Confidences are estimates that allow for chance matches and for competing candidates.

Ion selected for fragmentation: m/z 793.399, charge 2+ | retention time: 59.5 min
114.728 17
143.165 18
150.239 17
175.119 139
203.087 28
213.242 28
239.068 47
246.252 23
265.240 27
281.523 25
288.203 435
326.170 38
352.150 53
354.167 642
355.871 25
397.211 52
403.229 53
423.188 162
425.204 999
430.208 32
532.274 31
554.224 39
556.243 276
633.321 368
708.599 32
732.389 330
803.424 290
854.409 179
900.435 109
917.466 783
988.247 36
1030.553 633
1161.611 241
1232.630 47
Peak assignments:
175.119: y1
288.203: y2
403.229: y3
532.274: y4
633.321: y5
732.389: y6
803.424: y7
917.466: y8
1030.553: y9
1232.630: y11
354.167: b3
425.204: b4
556.243: b5
854.409: b8
900.435: y8-NH3
326.170: a3
397.211: a4
203.087: internal AM
Best candidate: [Gln->pyro-Glu]-QELAMLNAVTEDLR - high, 99%
Bond coverage: 11 of 13 | Organism: Homo sapiens | Residues the ladder does not order: Q1-L3

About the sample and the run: Origin (species): Homo sapiens. Proteolysis was carried out with trypsin. Tandem mass spectra were obtained by HCD.